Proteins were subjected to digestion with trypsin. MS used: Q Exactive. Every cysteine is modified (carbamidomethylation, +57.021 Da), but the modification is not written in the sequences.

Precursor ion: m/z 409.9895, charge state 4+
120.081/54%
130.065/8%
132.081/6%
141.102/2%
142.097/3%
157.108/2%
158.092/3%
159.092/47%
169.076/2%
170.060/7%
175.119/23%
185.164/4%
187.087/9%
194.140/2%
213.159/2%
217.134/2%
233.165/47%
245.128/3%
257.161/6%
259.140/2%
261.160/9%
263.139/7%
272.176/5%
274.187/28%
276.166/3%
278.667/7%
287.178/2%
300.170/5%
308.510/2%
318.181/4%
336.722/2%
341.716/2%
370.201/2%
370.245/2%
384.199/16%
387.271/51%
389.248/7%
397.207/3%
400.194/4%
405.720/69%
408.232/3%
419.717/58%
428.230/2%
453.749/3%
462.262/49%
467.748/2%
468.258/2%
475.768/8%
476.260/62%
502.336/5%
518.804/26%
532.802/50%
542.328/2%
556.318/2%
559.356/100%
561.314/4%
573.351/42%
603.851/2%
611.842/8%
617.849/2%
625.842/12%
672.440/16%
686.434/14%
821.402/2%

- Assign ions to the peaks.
  m/z 157.108: y1-H2O
m/z 158.092: y1-NH3
m/z 159.092: imm. W
m/z 175.119: y1
m/z 185.164: int LV-CO
m/z 194.140: y3^2
m/z 213.159: int LV
m/z 257.161: y2-NH3
m/z 272.176: int LW-CO
m/z 274.187: y2
m/z 278.667: y4-NH3^2
m/z 287.178: y4^2
m/z 300.170: int LW
m/z 370.245: y3-NH3
m/z 384.199: b6^2
m/z 387.271: y3
m/z 400.194: b3
m/z 419.717: b7^2
m/z 467.748: b8-NH3^2
m/z 476.260: b8^2
m/z 532.802: b9^2
m/z 573.351: y4
m/z 625.842: b10^2
m/z 686.434: y5
m/z 821.402: b7-NH3

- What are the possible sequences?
  * RQDRPNAILWLVR | very high
Likely also present: FLGLLTR [z=2] - b2 261.160, y2 276.166, b3 318.181, y3 389.248, y4 502.336, y5 559.356, y6 672.440